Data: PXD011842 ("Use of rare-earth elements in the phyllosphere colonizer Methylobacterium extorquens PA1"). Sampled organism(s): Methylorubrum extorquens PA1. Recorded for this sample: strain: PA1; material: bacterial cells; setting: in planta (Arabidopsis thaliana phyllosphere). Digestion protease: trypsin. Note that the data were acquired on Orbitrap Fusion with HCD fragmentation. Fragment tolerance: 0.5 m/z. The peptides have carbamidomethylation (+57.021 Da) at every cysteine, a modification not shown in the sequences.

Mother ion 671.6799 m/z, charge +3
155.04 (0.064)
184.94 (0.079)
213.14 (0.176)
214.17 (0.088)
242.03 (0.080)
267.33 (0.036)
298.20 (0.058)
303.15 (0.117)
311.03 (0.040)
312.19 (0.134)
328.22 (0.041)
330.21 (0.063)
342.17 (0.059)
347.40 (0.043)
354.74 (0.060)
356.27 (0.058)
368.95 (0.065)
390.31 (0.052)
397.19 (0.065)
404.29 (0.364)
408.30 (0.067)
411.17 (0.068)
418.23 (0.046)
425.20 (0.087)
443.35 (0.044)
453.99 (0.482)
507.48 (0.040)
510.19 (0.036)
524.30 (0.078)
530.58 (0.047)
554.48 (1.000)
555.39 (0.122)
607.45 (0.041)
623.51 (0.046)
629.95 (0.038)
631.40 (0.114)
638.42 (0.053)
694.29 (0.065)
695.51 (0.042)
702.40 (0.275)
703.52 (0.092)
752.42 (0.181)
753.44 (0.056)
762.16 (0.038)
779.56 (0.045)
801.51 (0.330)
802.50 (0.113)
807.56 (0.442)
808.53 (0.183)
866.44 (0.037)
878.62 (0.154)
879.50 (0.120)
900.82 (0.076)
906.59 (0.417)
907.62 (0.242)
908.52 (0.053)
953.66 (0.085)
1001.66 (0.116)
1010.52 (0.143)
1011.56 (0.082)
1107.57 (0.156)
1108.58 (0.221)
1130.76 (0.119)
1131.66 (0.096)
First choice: LHRSELAVPGSNPTFMEK
How sure: very high
Mods: none | Chemical formula: C88H141N25O27S | Calculated mass: 2012.0149 Da | Precursor mass error: +1.5 ppm | Share of listed intensity explained: 55% | Bonds covered: 9 of 17 | From protein: CoA ester lyase (mclA, P71503) | Position in protein: 13-30 | Precursor neutral mass: 2012.018 Da | Residues the ladder does not order: L1-E5, T14-K18
Fragment matches: 554.48 y(10)^2; 453.99 b(8)^2 or b(13)^3; 807.56 b(7); 906.59 b(8); 404.29 b(7)^2; 907.62 b(8) isotope; 808.53 b(7) isotope; 752.42 y(6); 1107.57 y(10); 878.62 a(8); 1010.52 y(9); 312.19 b(5)^2; 631.40 b(12)^2; 953.66 y(8); 1011.56 y(9) isotope; 368.95 b(6)^2; 753.44 y(6) isotope; 638.42 y(5)-NH3; 623.51 b(5); 328.22 y(5)^2; 866.44 y(7)